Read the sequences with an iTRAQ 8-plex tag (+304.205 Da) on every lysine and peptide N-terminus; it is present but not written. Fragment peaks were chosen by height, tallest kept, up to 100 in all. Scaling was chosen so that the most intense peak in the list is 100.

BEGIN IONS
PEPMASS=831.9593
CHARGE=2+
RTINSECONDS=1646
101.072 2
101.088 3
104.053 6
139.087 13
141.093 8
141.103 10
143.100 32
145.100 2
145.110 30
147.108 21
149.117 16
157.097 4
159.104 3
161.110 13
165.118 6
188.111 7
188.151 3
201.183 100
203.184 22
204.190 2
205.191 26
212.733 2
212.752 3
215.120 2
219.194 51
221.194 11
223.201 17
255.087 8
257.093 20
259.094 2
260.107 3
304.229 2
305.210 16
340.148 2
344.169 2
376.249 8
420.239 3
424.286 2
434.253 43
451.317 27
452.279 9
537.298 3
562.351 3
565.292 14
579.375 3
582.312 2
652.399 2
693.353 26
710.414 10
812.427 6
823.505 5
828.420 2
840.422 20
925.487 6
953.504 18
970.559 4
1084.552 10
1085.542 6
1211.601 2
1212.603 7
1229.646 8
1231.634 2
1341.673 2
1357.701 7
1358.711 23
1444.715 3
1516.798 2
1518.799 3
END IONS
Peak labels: y1 = 451.32, y2 = 579.38, y3 = 710.41, y4 = 823.51, y5 = 970.56, b1 = 434.25, b2 = 565.29, b3 = 693.35, b4 = 840.42, b5 = 953.50, b6 = 1084.55, b7 = 1212.60, y2-NH3 = 562.35, a2 = 537.30, a4 = 812.43, immonium Q = 101.07, immonium M = 104.05, intact tag = 305.21
Match: EMQFLMQK
Match confidence: very high, 99%
Competing matches: none close
Mods: only the fixed ones | Formula: C60[13C]14H123N17[15N]2O19S2 | Precursor mass error: -3.2 ppm | Explained intensity: 29% | Bond coverage: 7 of 7 | Precursor neutral mass: 1661.904 Da

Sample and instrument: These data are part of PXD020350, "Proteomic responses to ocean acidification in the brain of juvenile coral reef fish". The analysed material came from Acanthochromis polyacanthus. The protease here was trypsin. Tandem mass spectra were obtained on Q Exactive HF.